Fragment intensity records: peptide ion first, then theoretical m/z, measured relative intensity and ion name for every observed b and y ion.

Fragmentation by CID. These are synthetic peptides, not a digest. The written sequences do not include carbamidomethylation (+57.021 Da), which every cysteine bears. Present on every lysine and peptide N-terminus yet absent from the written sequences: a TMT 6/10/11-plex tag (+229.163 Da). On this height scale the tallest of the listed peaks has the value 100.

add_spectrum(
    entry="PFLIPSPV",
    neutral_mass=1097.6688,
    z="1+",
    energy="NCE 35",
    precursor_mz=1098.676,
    masses=[474.291, 587.375, 700.460, 797.512, 884.544, 981.597],
    heights=[17, 52, 100, 2, 14, 3],
    label=["b2+", "b3+", "b4+", "b5+", "b6+", "b7+"]
)

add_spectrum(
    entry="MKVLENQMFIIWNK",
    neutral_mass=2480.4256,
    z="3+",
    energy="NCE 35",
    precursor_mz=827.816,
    masses=[359.738, 376.276, 395.245, 409.272, 451.787, 465.814, 490.319, 525.321, 530.335, 587.357, 651.386, 676.398, 711.892, 716.906, 776.413, 789.482, 790.441, 817.537, 832.955, 846.983, 902.566, 903.525, 930.621, 996.564, 1049.635, 1053.586, 1059.664, 1061.118, 1173.707, 1180.675, 1301.765, 1308.734, 1422.776, 1432.806, 1579.874, 1692.958],
    heights=[1, 14, 2, 3, 2, 4, 25, 2, 9, 7, 51, 76, 1, 54, 15, 64, 97, 2, 7, 79, 30, 100, 2, 13, 18, 14, 4, 2, 2, 8, 3, 1, 2, 3, 2, 2],
    label=["b2++", "y1+", "y4++", "b3++", "y5++", "b4++", "y2+", "y6++", "b5++", "b6++", "b7++", "y3+", "y9++", "b8++", "y10++", "y4+", "b9++", "b3+", "y11++", "b10++", "y5+", "b11++", "b4+", "b12++", "y6+", "b13++", "b5+", "y13++", "b6+", "y7+", "b7+", "y8+", "y9+", "b8+", "b9+", "b10+"]
)

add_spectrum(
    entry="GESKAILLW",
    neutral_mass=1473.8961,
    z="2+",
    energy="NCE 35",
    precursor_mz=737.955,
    masses=[287.192, 318.181, 416.234, 431.265, 466.284, 503.266, 522.826, 579.368, 635.910, 860.524, 931.561, 972.644, 1044.645, 1059.676, 1157.729],
    heights=[1, 1, 8, 8, 35, 1, 100, 88, 58, 2, 3, 1, 5, 4, 3],
    label=["b1+", "y2+", "b2+", "y3+", "b5++", "b3+", "b6++", "b7++", "b8++", "b4+", "b5+", "y6+", "b6+", "y7+", "b7+"]
)

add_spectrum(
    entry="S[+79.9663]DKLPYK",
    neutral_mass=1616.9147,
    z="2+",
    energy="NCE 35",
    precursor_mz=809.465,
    masses=[375.242, 376.276, 397.169, 491.772, 512.195, 539.339, 540.299, 553.871, 611.384, 621.830, 636.392, 749.476, 869.453, 982.537, 1079.590, 1106.734, 1221.761, 1242.654],
    heights=[7, 71, 13, 6, 29, 18, 4, 83, 29, 40, 100, 45, 9, 46, 3, 54, 11, 11],
    label=["y4++", "y1+", "b1+", "b4++", "b2+", "y2+", "b5++", "y5++", "y6++", "b6++", "y3+", "y4+", "b3+", "b4+", "b5+", "y5+", "y6+", "b6+"]
)

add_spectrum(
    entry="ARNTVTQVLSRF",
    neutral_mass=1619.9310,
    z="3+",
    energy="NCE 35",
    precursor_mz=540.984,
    masses=[229.158, 286.179, 322.187, 336.703, 386.237, 409.219, 436.761, 457.308, 500.790, 522.303, 525.801, 550.325, 606.867, 621.372, 650.383, 749.430, 850.478],
    heights=[11, 11, 22, 11, 11, 33, 22, 11, 100, 78, 67, 78, 44, 44, 44, 33, 56],
    label=["b2++", "b3++", "y2+", "b4++", "b5++", "y3+", "b6++", "b2+", "b7++", "y4+", "y9++", "b8++", "b9++", "y5+", "b10++", "y6+", "y7+"]
)

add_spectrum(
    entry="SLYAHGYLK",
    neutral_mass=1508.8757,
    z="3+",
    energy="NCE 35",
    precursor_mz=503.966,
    masses=[317.202, 376.276, 401.226, 423.755, 430.286, 459.274, 489.360, 511.269, 540.806, 567.811, 593.350, 597.348, 652.423, 664.387, 709.445, 801.446],
    heights=[1, 38, 43, 23, 100, 6, 52, 16, 2, 20, 12, 1, 27, 70, 69, 2],
    label=["b1+", "y1+", "b5++", "y5++", "b2+", "y6++", "y2+", "b7++", "y7++", "b8++", "b3+", "y8++", "y3+", "b4+", "y4+", "b5+"]
)